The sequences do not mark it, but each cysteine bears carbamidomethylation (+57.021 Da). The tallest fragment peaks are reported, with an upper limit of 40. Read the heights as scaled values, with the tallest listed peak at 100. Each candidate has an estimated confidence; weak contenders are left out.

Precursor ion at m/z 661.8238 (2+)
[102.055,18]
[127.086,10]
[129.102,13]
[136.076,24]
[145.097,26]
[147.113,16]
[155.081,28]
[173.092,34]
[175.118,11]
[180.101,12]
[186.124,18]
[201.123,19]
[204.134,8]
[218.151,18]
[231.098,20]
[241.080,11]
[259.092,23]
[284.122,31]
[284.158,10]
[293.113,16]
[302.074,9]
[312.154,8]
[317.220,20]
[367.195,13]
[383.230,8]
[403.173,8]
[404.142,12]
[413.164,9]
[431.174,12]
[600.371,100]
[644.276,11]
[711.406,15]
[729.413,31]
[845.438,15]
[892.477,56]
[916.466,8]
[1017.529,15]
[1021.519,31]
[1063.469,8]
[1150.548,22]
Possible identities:
#1 ATEEYEPSVVAK [0.99]
Modifications: none
Formula: C58H91N13O22
Precursor mass error: -5.4 ppm
Intensity explained: 76%
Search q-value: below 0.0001
Protein: Arginine--tRNA ligase (argS, A0A3S6QN44)
Taxon: Liquorilactobacillus hordei
Order not fixed by the main ion series: A1-T2, P7-V9
Annotated peaks: 102.055 [immonium E]; 129.102 [y1-H2O]; 136.076 [immonium Y]; 145.097 [a2]; 147.113 [y1]; 155.081 [b2-H2O]; 173.092 [b2]; 201.123 [y2-NH3]; 218.151 [y2]; 231.098 [TE internal]; 241.080 [EE-H2O internal]; 259.092 [EE internal]; 284.122 [b3-H2O]; 284.158 [PSV internal]; 293.113 [EY internal]; 317.220 [y3]; 383.230 [PSVV internal]; 413.164 [b4-H2O]; 431.174 [b4]; 600.371 [y6]; 711.406 [y7-H2O]; 729.413 [y7]; 892.477 [y8]; 1021.519 [y9]

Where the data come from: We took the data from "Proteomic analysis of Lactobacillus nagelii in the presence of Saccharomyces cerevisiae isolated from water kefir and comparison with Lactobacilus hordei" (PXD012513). Digestion was done with trypsin. Instrument: Q Exactive HF (fragmentation by HCD).